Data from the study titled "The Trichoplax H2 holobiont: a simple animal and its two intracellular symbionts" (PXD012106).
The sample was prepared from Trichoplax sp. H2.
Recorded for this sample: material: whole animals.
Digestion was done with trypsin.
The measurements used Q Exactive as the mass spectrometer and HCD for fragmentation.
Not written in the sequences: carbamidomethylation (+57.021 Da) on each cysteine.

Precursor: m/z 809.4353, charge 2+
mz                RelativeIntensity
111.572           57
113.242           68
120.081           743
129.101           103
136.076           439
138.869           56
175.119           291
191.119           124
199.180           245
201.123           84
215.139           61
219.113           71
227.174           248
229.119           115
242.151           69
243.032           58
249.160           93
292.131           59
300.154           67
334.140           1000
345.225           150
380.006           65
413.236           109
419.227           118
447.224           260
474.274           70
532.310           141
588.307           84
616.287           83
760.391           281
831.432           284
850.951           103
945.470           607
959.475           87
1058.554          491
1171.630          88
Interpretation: FADLLINAATNEGLR [almost certain, 99%]
Precursor error: +2.4 ppm
Bonds covered: 11 of 14
Measured neutral mass: 1616.856 Da
Peak annotations: 120.081 immonium F, 175.119 y1, 191.119 a2, 199.180 internal LL-CO, 201.123 internal DL-CO, 219.113 b2, 227.174 internal LL, 229.119 internal DL, 300.154 internal ADL, 334.140 b3, 345.225 y3, 413.236 internal ADLL, 419.227 a4, 447.224 b4, 474.274 y4, 588.307 y5, 760.391 y7, 831.432 y8, 945.470 y9, 1058.554 y10, 1171.630 y11